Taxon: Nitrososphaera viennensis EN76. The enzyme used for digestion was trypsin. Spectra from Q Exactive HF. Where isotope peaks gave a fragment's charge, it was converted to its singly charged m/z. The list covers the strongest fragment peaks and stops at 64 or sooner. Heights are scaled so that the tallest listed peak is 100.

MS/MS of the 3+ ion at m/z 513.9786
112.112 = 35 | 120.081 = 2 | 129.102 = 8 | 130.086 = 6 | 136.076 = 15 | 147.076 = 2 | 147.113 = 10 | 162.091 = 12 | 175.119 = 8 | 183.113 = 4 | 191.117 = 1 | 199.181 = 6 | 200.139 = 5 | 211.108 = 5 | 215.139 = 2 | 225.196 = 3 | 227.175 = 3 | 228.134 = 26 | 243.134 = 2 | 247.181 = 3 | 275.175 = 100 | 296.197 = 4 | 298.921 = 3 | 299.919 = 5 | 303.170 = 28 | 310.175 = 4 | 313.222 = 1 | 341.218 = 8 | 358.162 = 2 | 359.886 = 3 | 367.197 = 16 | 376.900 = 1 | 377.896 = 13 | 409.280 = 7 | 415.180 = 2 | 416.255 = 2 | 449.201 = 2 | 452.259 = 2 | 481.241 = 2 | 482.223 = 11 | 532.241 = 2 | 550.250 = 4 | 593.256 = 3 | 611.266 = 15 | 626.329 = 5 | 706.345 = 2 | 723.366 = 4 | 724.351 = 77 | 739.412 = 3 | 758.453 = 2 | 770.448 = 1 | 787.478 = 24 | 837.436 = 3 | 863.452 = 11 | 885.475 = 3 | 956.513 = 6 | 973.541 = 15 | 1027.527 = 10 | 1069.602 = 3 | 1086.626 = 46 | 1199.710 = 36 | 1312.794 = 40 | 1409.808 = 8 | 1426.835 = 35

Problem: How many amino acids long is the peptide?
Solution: A total of 13 residues.

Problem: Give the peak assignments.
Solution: y(1) +R (175.119) | y(6) (787.478) | y(8) +AD (973.541) | y(9) +I (1086.626) | y(10) +L (1199.710) | y(11) +L (1312.794) | y(12) +N (1426.835) | b(2) +IN (228.134) | b(3) +L (341.218) | y(6)-NH3 (770.448) | y(7)-NH3 (885.475) | y(8)-NH3 (956.513) | y(9)-NH3 (1069.602) | y(12)-NH3 (1409.808) | b(2)-NH3 (211.108) | a(2) (200.139) | a(3) (313.222) | int. DLE (358.162)

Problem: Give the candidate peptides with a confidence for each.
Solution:
1. INLLIADLETLRR (near certain)